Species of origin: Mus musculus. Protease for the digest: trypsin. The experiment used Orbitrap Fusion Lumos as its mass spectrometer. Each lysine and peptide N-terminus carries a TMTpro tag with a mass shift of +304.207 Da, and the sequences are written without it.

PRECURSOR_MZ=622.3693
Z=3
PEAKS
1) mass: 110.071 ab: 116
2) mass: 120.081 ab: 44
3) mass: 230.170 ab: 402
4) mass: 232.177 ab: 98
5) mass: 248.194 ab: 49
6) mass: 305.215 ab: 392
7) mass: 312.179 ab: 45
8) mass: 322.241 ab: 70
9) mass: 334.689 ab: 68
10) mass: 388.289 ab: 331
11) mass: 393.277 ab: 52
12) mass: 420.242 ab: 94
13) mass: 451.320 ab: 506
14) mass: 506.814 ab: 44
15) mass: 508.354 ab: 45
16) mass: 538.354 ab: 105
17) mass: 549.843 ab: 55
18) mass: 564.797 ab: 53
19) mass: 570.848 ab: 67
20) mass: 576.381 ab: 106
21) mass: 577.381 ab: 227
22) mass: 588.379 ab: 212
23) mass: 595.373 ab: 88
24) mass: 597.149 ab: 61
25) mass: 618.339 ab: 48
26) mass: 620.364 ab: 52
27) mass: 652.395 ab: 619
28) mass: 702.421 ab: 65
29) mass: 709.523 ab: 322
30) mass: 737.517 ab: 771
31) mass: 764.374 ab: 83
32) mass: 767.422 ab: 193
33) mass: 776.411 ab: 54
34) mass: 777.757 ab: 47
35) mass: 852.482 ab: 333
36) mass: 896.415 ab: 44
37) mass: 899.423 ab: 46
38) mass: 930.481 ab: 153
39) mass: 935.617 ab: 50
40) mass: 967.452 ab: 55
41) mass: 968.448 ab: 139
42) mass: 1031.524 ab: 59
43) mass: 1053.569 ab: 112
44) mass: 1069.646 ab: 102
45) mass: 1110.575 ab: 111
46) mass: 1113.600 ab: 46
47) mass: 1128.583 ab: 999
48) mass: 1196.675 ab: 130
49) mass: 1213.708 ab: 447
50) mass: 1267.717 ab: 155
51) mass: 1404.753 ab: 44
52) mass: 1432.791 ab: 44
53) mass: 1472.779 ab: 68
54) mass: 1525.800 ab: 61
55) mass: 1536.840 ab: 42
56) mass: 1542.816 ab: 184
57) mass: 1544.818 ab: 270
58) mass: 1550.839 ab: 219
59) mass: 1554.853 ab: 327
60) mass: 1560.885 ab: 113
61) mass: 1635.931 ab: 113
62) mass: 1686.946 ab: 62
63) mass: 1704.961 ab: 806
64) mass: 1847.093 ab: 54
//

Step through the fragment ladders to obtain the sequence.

In neutral form, the 3+ precursor at m/z 622.3693 has a mass of 1864.086 Da.

The y series is read from the C-terminus and starts from water plus a proton (19.018):
y1 451.320: +432.302 = K(+304.21)
y2 538.354: +87.034 = S
y3 595.373: +57.019 = G
y4 652.395: +57.022 = G
y5 767.422: +115.027 = D
y6 930.481: +163.059 = Y
y7 1031.524: +101.043 = T
y8 1128.583: +97.059 = P
Gap from the last y ion to MH+: 736.51 = K(+304.21) with the terminal +304.21

Stepping through the b ions from the N-terminus, beginning from a proton (1.007):
b1 737.517: +736.510 = K(+304.21) with the terminal +304.21
b3 935.617: +198.100 = a gap, perhaps P + T
b5 1213.708: +278.091 = a gap, perhaps D + Y, or F + M, or M + M(+15.99)

Matched peptide: KPTYDGGSK. Calculated mass: 1864.088 Da.

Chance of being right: 0.99
Annotated peaks: [(1128.58, "y8"), (737.52, "b1"), (652.40, "y4"), (451.32, "y1"), (1213.71, "b5"), (305.22, "tag ion"), (709.52, "a1"), (767.42, "y5"), (930.48, "y6"), (1196.68, "b5-17"), (1110.58, "y8-18"), (538.35, "y2"), (595.37, "y3"), (1031.52, "y7"), (549.84, "b4^2+"), (564.80, "y8^2+"), (935.62, "b3")]